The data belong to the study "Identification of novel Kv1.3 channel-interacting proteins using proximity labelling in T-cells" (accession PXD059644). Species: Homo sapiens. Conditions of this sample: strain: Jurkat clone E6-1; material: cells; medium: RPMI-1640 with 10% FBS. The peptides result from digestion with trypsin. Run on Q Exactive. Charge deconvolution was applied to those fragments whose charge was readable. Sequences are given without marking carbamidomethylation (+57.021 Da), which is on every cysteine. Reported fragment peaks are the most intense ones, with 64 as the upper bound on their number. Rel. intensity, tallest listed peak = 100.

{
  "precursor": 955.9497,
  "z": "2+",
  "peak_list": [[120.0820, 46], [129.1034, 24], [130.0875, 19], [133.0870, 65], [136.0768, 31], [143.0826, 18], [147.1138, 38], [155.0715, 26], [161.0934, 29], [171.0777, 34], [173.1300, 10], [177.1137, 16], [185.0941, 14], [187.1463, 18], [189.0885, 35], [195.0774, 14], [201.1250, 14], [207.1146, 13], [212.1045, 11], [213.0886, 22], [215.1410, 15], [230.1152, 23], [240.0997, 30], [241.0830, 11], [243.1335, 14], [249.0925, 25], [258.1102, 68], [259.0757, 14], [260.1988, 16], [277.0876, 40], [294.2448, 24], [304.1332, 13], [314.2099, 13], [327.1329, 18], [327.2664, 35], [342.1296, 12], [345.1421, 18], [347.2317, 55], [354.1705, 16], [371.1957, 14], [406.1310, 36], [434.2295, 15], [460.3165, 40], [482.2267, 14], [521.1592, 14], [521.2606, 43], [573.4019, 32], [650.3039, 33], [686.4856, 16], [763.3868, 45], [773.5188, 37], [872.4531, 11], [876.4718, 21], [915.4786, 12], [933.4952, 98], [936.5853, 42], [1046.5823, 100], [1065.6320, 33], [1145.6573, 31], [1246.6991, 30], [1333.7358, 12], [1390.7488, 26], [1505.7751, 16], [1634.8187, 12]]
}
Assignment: M(ox)EEDGSTVLGLLESSAEK (confidence 0.99)
Theoretical neutral mass: 1909.8827 Da
Precursor mass error: +1.1 ppm
Share of listed intensity explained: 43%
From protein: Transforming acidic coiled-coil-containing protein 1 (TACC1, O75410)
Protein positions: 563-580
Taxon: Homo sapiens
Observed mass: 1909.885 Da
What each peak is:
mz,ion
129.1034,y1-H2O
130.0875,y1-NH3
147.1138,y1
213.0886,b2-CH4SO
249.0925,a2
259.0757,b2-H2O
277.0876,b2
314.2099,internal TVL
342.1296,b3-CH4SO
406.1310,b3
434.2295,y4
521.1592,b4
521.2606,y5
650.3039,y6
763.3868,y7
876.4718,y8
915.4786,y9-H2O
933.4952,y9
1046.5823,y10
1145.6573,y11
1246.6991,y12
1333.7358,y13
1390.7488,y14
1505.7751,y15
1634.8187,y16